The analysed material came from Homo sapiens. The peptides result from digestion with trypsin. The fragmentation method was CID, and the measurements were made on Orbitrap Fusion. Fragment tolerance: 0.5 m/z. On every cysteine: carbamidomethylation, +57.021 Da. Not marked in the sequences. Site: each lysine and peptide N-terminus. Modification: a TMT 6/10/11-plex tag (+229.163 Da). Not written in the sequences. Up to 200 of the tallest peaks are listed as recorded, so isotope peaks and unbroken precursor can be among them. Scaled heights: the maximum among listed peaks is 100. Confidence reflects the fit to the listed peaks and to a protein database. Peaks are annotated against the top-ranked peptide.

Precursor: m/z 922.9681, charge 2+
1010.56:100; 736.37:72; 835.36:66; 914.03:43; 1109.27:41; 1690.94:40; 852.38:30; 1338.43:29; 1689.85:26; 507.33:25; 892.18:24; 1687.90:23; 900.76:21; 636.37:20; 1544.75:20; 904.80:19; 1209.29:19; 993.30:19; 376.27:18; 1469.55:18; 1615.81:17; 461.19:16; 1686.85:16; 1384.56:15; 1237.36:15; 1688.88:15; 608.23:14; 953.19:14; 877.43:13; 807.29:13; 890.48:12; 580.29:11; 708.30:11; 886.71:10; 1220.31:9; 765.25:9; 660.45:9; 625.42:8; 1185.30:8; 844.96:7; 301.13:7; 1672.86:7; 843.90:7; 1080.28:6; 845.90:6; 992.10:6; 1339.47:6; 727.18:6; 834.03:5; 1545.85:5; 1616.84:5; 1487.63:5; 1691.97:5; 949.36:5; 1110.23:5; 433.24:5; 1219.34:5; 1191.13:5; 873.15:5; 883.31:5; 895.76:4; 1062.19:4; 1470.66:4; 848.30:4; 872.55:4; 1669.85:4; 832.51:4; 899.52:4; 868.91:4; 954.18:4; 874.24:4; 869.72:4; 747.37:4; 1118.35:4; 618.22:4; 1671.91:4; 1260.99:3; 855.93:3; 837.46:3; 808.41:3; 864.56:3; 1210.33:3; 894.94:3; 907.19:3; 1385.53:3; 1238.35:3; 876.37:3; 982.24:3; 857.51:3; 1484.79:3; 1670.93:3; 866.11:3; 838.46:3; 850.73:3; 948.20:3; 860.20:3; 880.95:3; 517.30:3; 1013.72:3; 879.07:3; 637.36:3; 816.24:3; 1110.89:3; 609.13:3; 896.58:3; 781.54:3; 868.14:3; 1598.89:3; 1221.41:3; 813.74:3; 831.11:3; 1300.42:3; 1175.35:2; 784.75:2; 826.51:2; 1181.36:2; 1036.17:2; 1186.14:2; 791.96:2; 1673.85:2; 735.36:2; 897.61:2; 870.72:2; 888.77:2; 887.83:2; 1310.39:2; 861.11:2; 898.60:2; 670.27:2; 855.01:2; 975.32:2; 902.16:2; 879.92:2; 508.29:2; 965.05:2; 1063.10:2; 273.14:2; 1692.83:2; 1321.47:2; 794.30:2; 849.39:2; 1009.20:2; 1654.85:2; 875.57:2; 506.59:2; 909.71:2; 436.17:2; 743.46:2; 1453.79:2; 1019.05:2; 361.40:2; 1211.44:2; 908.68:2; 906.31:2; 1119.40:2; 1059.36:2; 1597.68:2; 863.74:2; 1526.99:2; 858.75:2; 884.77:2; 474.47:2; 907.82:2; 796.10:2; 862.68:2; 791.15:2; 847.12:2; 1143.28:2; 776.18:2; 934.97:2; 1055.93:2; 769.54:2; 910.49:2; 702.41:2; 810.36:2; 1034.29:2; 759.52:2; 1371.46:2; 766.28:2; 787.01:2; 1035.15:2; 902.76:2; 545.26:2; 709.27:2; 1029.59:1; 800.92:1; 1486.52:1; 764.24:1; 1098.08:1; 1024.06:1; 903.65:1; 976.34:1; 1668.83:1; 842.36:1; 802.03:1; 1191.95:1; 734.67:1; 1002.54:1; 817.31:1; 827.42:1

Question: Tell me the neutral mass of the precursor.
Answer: Neutral mass = 2 × (m/z − 1.00728) = 1843.922 Da.

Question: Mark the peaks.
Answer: [(376.27, "y_1"), (507.33, "y_2"), (636.37, "y_3"), (765.25, "y_4"), (852.38, "y_5"), (953.19, "y_6"), (1010.56, "y_7"), (1109.27, "y_8"), (1237.36, "y_9"), (1384.56, "y_10"), (1544.75, "y_11"), (301.13, "b_1"), (461.19, "b_2"), (608.23, "b_3"), (736.37, "b_4"), (835.36, "b_5"), (892.18, "b_6"), (1209.29, "b_9"), (1338.43, "b_10"), (1469.55, "b_11"), (747.37, "y_4-H2O"), (975.32, "b_7-H2O"), (1321.47, "b_10-NH3"), (273.14, "a_1"), (433.24, "a_2"), (580.29, "a_3"), (708.30, "a_4"), (807.29, "a_5"), (993.30, "b_7 or y_7-NH3"), (914.03, "precursor-H2O^2"), (508.29, "y_2 iso1"), (609.13, "b_3 iso1"), (637.36, "y_3 iso1"), (766.28, "y_4 iso1"), (954.18, "y_6 iso1"), (1110.23, "y_8 iso1"), (1210.33, "b_9 iso1"), (1238.35, "y_9 iso1"), (1339.47, "b_10 iso1"), (1385.53, "y_10 iso1"), (1470.66, "b_11 iso1"), (1545.85, "y_11 iso1")]

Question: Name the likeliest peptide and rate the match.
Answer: ACFQVGTSEEMK (prob. 0.99)

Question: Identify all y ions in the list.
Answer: y1, y2, y3, y4, y5, y6, y7, y8, y9, y10 and y11.

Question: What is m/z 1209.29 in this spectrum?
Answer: Identity of m/z 1209.29: b_9 - the first 9 residues (ACFQVGTSE), charge 1+.

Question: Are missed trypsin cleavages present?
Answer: No, none.

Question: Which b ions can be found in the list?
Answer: b1, b2, b3, b4, b5, b6, b9, b10 and b11.